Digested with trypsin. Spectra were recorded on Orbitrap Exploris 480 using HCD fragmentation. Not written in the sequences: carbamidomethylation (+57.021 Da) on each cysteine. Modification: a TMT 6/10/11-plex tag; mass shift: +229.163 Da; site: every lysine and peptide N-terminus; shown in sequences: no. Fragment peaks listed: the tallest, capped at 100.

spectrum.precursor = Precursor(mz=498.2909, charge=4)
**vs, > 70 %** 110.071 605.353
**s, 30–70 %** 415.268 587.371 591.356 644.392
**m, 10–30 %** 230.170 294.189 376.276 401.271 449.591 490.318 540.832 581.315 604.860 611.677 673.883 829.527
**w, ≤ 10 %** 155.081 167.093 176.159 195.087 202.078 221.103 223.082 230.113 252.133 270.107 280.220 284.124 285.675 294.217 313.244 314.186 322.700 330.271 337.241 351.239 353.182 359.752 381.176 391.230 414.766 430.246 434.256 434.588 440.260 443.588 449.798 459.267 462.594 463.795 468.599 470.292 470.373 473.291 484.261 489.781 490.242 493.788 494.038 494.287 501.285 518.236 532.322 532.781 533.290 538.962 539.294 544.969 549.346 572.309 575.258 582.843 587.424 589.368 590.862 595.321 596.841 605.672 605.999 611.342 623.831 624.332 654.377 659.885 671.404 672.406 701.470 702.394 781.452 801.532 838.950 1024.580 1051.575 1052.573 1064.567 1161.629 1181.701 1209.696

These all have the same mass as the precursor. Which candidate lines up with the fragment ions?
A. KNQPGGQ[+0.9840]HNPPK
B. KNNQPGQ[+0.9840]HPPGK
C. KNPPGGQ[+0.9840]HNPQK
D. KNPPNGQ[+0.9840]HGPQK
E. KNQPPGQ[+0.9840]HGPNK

(E)

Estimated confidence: 99%
Labelled peaks: 110.071: H immonium, 155.081: internal-PG, 167.093: internal-HG-CO, 195.087: internal-HG, 230.170: whole tag, 252.133: internal-PPG, 284.124: internal-PGQ[+0.9840], 285.675: y3-NH3++, 294.189: y3++, 294.217: b1++, 314.186: y4-NH3++, 322.700: y4++, 351.239: b2++, 376.276: y1, 381.176: internal-PPGQ[+0.9840], 391.230: y5++, 415.268: b3++, 449.591: b8+++, 463.795: b4++, 468.599: b9+++, 473.291: y2-NH3, 484.261: y7++, 490.318: y2, 493.788: p-H2O++++, 494.038: p-NH3++++, 494.287: p-NH3++++ iso1, 518.236: internal-PPGQ[+0.9840]H, 532.322: b6-NH3++, 538.962: b11+++, 540.832: b6++, 575.258: internal-PPGQ[+0.9840]HG, 581.315: y9++, 587.371: y3, 587.424: b1, 596.841: b7-NH3++, 605.353: b7++, 644.392: y4, 673.883: b8++, 701.470: b2, 702.394: b9++, 781.452: y5, 801.532: a3, 829.527: b3, 1064.567: y8, 1161.629: y9, 1181.701: a7, 1209.696: b7